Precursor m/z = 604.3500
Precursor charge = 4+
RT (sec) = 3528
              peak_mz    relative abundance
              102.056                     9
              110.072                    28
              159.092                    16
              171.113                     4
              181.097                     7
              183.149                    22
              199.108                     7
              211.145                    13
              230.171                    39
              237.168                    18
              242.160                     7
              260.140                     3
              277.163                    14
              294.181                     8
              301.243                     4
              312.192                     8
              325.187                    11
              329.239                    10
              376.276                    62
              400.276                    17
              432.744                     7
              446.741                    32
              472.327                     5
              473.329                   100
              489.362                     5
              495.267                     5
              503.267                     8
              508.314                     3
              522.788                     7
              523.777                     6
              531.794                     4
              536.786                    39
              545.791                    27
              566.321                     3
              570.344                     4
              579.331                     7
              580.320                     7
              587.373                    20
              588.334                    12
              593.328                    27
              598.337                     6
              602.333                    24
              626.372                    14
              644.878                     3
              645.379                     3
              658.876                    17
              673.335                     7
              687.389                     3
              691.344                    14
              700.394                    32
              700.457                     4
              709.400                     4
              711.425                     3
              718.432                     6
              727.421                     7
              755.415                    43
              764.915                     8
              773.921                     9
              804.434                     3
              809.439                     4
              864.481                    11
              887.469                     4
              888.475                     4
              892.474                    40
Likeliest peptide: [TMT6plex]-VAPEEHPTLLTEAPLNPK[TMT6plex] [0.99]
Mods: a TMT 6/10/11-plex tag on the N-terminus and a TMT 6/10/11-plex tag on K18; Molecular formula: C104[13C]8H182N24[15N]2O32; Mass error: +3.6 ppm; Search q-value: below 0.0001; Precursor neutral mass: 2413.371 Da; Residues whose order the peaks leave open: P3-E4
Peak labels: y1 376.276, y2 473.329, y2++ 237.168, y3 587.373, y4 700.457, b1 329.239, b2 400.276, b4 626.372, b5 755.415, b6 892.474, b6++ 446.741, b7++ 495.267, b8++ 545.791, b9++ 602.333, b10++ 658.876, b11++ 709.400, b12++ 773.921, b13++ 809.439, y3-NH3 570.344, b8-H2O++ 536.786, b9-H2O++ 593.328, b11-H2O++ 700.394, b12-H2O++ 764.915, a1 301.243, a5 727.421, a6 864.481, int. PT-CO 171.113, int. PT-H2O 181.097, int. PL-CO 183.149, int. PT 199.108, int. PL 211.145, int. PTL-H2O 294.181, int. PTL 312.192, int. PLN 325.187, immonium E 102.056, immonium H 110.072, cleaved tag 230.171

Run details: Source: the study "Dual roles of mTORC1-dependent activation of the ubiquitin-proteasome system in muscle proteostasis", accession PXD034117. The analysed material came from Mus musculus. Sample details: material: skeletal muscle. enzyme=trypsin. For these measurements the instrument was Q Exactive HF.